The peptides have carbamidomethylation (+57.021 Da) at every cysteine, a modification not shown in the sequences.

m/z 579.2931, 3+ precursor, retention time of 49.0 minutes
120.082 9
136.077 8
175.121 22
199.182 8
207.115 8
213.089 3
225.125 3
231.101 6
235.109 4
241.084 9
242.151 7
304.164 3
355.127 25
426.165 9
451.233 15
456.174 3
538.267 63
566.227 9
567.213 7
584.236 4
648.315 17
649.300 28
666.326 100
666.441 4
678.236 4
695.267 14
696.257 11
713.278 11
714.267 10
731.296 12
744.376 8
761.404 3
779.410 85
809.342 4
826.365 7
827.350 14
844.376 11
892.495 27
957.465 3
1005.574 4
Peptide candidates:
1. EENAGTELLLQSFER 0.99
Elemental formula: C74H118N20O28
Monoisotopic mass: 1734.8424 Da
Bonds covered: 8 of 14
Source protein: Protein-lysine N-methyltransferase EEF2KMT (EEF2KMT, Q96G04)
Taxon: Homo sapiens
Residues the ladder does not order: E1-E7
Matched peaks:
immonium F: 120.08
y1: 175.12
internal SF-CO: 207.12
a2: 231.10
internal SF: 235.11
b2-H2O: 241.08
internal LQ: 242.15
y2: 304.16
b3-H2O: 355.13
b4-H2O: 426.17
y3: 451.23
y4: 538.27
b6-H2O: 584.24
y5-H2O: 648.32
y5-NH3: 649.30
y5: 666.33
b7-H2O: 713.28
b7-NH3: 714.27
b7: 731.30
y6-H2O: 761.40
y6: 779.41
b8-H2O: 826.37
b8-NH3: 827.35
b8: 844.38
y7: 892.50
b9: 957.47
y8: 1005.57

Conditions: This one is from Homo sapiens. The peptide ions were fragmented by HCD.